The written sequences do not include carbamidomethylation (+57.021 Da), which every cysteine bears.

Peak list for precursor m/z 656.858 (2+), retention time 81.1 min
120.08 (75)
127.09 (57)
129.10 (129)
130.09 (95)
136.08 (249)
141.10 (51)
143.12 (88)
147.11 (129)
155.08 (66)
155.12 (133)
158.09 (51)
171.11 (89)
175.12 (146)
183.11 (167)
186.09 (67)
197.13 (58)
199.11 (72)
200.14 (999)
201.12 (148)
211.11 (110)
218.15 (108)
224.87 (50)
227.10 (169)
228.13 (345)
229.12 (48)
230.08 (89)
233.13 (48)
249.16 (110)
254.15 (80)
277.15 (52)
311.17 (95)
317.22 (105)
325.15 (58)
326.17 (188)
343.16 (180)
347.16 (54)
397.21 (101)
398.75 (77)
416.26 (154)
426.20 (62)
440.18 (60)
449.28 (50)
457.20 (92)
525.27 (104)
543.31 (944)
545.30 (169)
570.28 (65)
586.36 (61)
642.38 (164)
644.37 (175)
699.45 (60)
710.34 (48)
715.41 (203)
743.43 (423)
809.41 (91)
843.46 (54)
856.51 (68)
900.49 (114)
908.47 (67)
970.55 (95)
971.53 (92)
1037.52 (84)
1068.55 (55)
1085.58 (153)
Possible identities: {"NLDNITVPEVAK": "very strong"}
Theoretical neutral mass: 1311.7034 Da
Cleavages seen: 9 of 11
Order not fixed by the main ion series: N1-L2, P8-E9
Interpreted peaks: 200.14 a2, 543.31 y5, 743.43 y7, 228.13 b2, 326.17 int(VPE), 343.16 b3, 227.10 int(PE), 642.38 y6, 1085.58 y10, 201.12 y2-NH3, 147.11 y1, 129.10 y1-H2O, 211.11 b2-NH3, 218.15 y2, 317.22 y3, 397.21 int(PEVA), 970.55 y9, 130.09 y1-NH3, 457.20 b4, 171.11 int(VA), 230.08 int(DN), 143.12 int(VA-CO), 199.11 int(PE-CO), 856.51 y8, 570.28 b5, 440.18 b4-NH3, 325.15 b3-H2O, 197.13 int(VP), 1068.55 y10-NH3, 229.12 int(LD)

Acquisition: Recorded for this sample: organism: Arabidopsis thaliana; strain: Col-0; material: purified chloroplasts from rosette leaves; time: about 9 weeks after sowing; medium: potting mix, short day (10 h light); extract: PreOmics iST lysis, S-trap tryptic digest. The digesting enzyme was trypsin. Spectra were recorded on Q Exactive HF using HCD fragmentation.